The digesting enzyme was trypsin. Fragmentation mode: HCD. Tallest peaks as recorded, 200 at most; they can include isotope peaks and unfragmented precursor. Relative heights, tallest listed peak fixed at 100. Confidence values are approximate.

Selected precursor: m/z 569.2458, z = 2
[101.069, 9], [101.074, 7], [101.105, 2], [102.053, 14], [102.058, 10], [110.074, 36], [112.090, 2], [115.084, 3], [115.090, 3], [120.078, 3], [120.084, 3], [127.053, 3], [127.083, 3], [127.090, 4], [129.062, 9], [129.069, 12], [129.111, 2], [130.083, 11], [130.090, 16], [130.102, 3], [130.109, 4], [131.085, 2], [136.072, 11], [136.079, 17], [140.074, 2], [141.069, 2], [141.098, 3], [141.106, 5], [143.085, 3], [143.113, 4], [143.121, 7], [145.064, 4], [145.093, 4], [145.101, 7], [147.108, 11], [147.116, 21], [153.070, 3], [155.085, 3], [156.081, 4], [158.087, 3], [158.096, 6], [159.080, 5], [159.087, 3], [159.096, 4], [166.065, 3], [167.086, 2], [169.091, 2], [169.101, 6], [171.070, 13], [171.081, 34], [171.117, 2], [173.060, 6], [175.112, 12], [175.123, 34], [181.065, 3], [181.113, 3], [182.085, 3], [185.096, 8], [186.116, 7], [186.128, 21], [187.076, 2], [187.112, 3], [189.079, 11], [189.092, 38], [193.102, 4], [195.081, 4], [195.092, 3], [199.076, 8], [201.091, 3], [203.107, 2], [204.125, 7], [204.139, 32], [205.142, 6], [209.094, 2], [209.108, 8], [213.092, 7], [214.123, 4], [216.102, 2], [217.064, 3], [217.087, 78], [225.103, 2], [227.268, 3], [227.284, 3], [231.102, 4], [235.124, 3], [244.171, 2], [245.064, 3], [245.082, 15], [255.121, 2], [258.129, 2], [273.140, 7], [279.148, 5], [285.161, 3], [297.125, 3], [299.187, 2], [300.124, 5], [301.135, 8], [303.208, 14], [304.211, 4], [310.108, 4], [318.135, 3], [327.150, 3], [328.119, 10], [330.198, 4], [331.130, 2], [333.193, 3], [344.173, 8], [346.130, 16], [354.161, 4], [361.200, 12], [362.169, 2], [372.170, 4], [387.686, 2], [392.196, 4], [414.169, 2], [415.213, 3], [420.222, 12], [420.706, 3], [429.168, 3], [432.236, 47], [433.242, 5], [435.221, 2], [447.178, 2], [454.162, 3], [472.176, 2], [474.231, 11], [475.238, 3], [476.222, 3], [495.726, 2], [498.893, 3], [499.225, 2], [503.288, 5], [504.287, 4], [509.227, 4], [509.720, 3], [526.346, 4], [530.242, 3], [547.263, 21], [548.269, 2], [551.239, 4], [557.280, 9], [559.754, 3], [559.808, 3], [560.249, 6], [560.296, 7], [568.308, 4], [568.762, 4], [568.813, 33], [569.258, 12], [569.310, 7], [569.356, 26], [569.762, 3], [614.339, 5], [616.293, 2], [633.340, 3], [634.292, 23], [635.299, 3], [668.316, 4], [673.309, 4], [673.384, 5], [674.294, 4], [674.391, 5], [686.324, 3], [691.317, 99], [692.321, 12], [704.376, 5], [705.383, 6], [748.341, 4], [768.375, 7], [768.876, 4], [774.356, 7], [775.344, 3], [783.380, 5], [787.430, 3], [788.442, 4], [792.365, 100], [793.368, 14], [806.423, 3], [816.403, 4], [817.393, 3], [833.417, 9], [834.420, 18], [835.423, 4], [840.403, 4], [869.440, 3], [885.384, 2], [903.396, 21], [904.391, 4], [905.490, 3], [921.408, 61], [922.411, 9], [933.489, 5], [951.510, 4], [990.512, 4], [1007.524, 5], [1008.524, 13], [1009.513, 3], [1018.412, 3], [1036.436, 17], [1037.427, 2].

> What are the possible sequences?
TDETGSDAWR, probability 99%

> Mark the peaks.
344.173,y2-NH3+
361.200,y2+
415.213,y3-NH3+
432.236,y3+
433.242,y3+ isotope
447.178,b4+
509.720,y9-H2O++
530.242,y4-NH3+
547.263,y4+
548.269,y4+ isotope
634.292,y5+
635.299,y5+ isotope
673.309,y6-H2O+
674.294,y6-NH3+
691.317,y6+
692.321,y6+ isotope
774.356,y7-H2O+
775.344,y7-NH3+
792.365,y7+
793.368,y7+ isotope
903.396,y8-H2O+
904.391,y8-H2O+ isotope
921.408,y8+
922.411,y8+ isotope
1036.436,y9+